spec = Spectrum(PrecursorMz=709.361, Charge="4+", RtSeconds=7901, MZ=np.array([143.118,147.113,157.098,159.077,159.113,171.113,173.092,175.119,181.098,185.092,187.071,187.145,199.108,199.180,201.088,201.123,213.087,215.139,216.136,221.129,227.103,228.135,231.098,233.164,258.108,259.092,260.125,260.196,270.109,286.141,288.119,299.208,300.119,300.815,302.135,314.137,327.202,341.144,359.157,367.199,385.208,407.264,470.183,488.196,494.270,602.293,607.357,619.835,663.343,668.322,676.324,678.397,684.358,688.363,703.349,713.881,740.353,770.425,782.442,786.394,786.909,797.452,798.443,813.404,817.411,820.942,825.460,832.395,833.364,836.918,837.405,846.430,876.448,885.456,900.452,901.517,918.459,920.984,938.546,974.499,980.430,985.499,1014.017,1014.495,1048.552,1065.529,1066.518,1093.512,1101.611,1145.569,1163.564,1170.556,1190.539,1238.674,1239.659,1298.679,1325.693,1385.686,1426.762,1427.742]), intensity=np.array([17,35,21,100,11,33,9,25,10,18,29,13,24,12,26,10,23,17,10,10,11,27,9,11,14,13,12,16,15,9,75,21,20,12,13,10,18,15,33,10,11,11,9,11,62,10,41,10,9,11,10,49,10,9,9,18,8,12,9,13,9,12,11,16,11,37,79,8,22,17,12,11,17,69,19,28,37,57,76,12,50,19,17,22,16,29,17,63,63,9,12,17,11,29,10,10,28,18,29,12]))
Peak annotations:
147.113,y1
157.098,a2
185.092,b2
260.196,y2
286.141,internal PTS
300.119,b3
385.208,internal PTSV
407.264,y3
684.358,y11-H2O(2+)
688.363,b6
786.394,y13(2+)
813.404,y6
817.411,b7
836.918,y14(2+)
876.448,y15-H2O(2+)
885.456,y15(2+)
900.452,b8-H2O
918.459,b8
1065.529,b9
1145.569,b10-NH3
1170.556,y9
1298.679,y10
1325.693,y22(2+)
1385.686,y11
Peptide call: SPDLKFETFPTSVSKDELENYFIK
Est. probability: 99%
PTMs: none | Molecular formula: C131H196N28O42 | Intensity explained: 21% | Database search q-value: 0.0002
Another precursor seems to contribute: TGEAETITSHYLFALGVYR (3+), giving b2 159.077, y1 175.119, b3 288.119, b4 359.157, b5 488.196, y4 494.270, y5 607.357, y6 678.397, y7 825.460, y8 938.546, y9 1101.611, b11 1190.539, y10 1238.674

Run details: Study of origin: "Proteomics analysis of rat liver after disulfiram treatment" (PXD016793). The analysed material came from Rattus norvegicus. Sample conditions: strain: Sprague-Dawley; material: liver; treatment: none (standard diet alone); dose: 0 mg/kg body weight; medium: standard diet; time: 12 weeks. Protein cleavage by trypsin. Fragment spectra were generated by HCD and measured on Q Exactive.